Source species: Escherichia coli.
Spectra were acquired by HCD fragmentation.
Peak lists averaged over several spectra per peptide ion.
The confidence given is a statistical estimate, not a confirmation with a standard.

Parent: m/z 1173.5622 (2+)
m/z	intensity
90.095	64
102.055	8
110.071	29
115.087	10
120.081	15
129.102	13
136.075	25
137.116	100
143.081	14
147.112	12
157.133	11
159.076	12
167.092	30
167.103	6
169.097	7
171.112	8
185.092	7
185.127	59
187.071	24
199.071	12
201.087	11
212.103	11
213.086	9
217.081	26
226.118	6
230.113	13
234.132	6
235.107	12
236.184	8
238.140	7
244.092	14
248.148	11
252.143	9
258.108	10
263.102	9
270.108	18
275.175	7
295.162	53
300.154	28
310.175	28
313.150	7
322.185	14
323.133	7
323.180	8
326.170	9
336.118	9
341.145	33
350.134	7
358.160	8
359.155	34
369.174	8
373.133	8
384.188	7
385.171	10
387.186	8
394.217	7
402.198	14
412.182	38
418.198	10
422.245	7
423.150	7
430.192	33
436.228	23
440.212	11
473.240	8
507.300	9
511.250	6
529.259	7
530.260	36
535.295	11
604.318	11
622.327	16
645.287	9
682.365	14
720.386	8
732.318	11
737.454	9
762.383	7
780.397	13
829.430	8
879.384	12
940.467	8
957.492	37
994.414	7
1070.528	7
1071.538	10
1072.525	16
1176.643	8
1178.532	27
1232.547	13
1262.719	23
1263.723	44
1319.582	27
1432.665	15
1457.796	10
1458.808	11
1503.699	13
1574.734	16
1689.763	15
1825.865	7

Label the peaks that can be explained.
y(1) 185.127
b(5)-H2O 412.182
y(7) 957.492
b(4) 359.155
b(4)-H2O 341.145
b(5) 430.192
imm. H 110.071
int(EAV) 300.154
y(10) 1319.582
y(3) 436.228
y(13) 1574.734
y(8) 1072.525
y(11) 1432.665
y(14) 1689.763
imm. F 120.081
b(2) 143.081
y(5) 682.365
y(2) 322.185
a(5) 402.198
b(3) 230.113
y(9) 1232.547
y(12) 1503.699
b(3)-H2O 212.103
y(4) 535.295
a(2) 115.087
int(DAA) 258.108
y(7)-NH3 940.467
imm. E 102.055
int(SEAV) 387.186
y(6) 829.430
int(FFV) 394.217
b(6) 529.259
b(6)-H2O 511.250

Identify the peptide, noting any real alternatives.
AASEAVKDAALSC[+57.0215]DQFFVNHR[+10.0083], probability 0.99

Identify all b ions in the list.
b2, b3, b4, b5 and b6.

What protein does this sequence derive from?
Small ribosomal subunit protein uS2 (rpsB, P0A7V0), residues 75 to 95.